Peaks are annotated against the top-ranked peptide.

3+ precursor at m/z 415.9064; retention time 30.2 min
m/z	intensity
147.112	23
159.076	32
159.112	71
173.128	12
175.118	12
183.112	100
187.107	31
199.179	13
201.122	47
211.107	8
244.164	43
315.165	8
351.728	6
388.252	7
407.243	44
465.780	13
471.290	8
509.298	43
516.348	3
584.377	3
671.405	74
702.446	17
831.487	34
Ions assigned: 147.112 (y1+ +K) | 159.112 (y3++ +AV) | 388.252 (y4+ +A) | 516.348 (y5+ +K) | 702.446 (y7+ +SV) | 351.728 (y7++) | 831.487 (y8+ +E) | 465.780 (y9++ +V) | 509.298 (y10++ +S) | 407.243 (y8-H2O++) | 211.107 (b2-H2O+) | 201.122 (a2+) | 187.107 (internal VS)
Match: EVSVESVKAAVK (99%)
Modifications: none
Molecular formula: C54H96N14O19
Backbone bonds with an ion: 8 of 11
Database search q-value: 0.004
Observed mass: 1244.697 Da

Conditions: The sample: organism: Homo sapiens; material: dental calculus (ancient). Digestion enzyme: trypsin. Data were collected on Q Exactive HF.